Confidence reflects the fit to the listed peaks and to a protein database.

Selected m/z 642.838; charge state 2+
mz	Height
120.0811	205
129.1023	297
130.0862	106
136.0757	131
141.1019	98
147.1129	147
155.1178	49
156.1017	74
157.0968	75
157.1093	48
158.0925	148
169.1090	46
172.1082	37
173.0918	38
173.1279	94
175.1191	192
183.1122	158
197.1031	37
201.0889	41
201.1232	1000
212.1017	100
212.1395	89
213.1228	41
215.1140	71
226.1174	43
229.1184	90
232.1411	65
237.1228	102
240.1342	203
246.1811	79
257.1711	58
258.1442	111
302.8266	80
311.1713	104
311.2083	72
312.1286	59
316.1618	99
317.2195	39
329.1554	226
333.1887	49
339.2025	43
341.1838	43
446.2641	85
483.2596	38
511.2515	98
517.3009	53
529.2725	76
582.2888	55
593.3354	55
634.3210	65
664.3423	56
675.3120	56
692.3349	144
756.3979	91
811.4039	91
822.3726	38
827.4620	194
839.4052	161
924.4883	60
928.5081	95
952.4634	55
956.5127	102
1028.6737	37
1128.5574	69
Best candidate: RGDTVYFITGR
Confidence: very strong, 99%
Share of listed intensity explained: 38%; Backbone bonds with an ion: 8 of 10; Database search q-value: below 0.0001; Organism: Proteus mirabilis; Precursor neutral mass: 1283.661 Da; Order taken from the database: G2-D3, T4-V5
Peak identities:
m/z 120.0811: imm. F
m/z 136.0757: imm. Y
m/z 157.1093: y1-H2O
m/z 158.0925: y1-NH3
m/z 175.1191: y1
m/z 197.1031: b2-NH3
m/z 215.1140: y2-NH3
m/z 232.1411: y2
m/z 312.1286: b3-NH3
m/z 316.1618: y3-NH3
m/z 329.1554: b3
m/z 333.1887: y3
m/z 446.2641: y4
m/z 511.2515: internal TVYF
m/z 529.2725: b5
m/z 593.3354: y5
m/z 634.3210: precursor-NH3++
m/z 664.3423: a6
m/z 675.3120: b6-NH3
m/z 692.3349: b6
m/z 756.3979: y6
m/z 811.4039: a7
m/z 822.3726: b7-NH3
m/z 839.4052: b7
m/z 956.5127: y8
m/z 1128.5574: y10
Likely co-fragmented peptide: VGTVTPNVAEAVK, charge 2, m/z 642.86; its peaks: y1 147.1129, b2 157.0968, y2 246.1811, b3 258.1442, y3 317.2195, y8 827.4620, y9 928.5081

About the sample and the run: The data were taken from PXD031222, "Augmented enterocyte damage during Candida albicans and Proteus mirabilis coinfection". The study's record names Candida albicans and Proteus mirabilis HI4320. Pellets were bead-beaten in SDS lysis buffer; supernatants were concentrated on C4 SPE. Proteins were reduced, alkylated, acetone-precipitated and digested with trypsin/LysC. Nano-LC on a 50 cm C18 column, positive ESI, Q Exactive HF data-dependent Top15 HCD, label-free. The sample: strain: HI4320; medium: KBM cell culture medium; treatment: none (unconditioned medium); time: 5 h. Proteolytic enzyme: trypsin. The mass spectrometer used for acquisition was Q Exactive HF.